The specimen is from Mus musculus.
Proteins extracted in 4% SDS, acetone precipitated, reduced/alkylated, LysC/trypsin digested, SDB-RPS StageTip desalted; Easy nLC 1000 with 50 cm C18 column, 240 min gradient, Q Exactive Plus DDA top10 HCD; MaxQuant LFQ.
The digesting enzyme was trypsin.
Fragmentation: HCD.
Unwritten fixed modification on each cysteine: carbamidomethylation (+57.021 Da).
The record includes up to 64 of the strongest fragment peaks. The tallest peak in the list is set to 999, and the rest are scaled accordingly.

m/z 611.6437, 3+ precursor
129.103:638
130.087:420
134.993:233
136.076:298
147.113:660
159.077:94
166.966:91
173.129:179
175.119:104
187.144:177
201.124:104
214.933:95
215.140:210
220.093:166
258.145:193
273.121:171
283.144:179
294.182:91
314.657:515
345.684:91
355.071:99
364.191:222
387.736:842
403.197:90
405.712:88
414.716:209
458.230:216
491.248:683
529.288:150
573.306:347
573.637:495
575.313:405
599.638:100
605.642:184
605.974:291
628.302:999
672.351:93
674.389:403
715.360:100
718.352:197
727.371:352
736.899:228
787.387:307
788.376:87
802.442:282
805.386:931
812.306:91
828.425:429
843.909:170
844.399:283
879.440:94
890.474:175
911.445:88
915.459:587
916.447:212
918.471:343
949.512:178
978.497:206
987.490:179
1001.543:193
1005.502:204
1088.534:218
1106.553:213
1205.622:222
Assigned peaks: y1 at 147.113, y4 at 491.248, y5 at 628.302, y5++ at 314.657, y6 at 727.371, y6++ at 364.191, y7 at 828.425, y7++ at 414.716, y8 at 915.459, y8++ at 458.230, y15+++ at 573.306, b6 at 718.352, b7 at 805.386, b7++ at 403.197, b8 at 918.471, b9 at 1005.502, b10 at 1106.553, b11 at 1205.622, b13++ at 715.360, b15++ at 843.909, y1-H2O at 129.103, y1-NH3 at 130.087, y7-H2O++ at 405.712, b9-H2O at 987.490, b10-H2O at 1088.534, a3 at 258.145, a8 at 890.474, prec-H2O+++ at 605.642, prec-NH3+++ at 605.974, internal SL-CO at 173.129, internal SL at 201.124, y15+++ M+1 at 573.637
Peptide candidates:
1. DGLREFSLSTVHSQEK: very high
Modified residues: none; Molecular formula: C78H125N23O28; Theoretical neutral mass: 1831.9064 Da; Intensity explained: 63%; Bond coverage: 10 of 15; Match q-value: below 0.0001; Source protein: Peroxisomal ATPase PEX1 (Pex1, Q5BL07); Position in protein: 493-508; Precursor neutral mass: 1831.909 Da; Stretches of unproven order: G2-F6, Q14-E15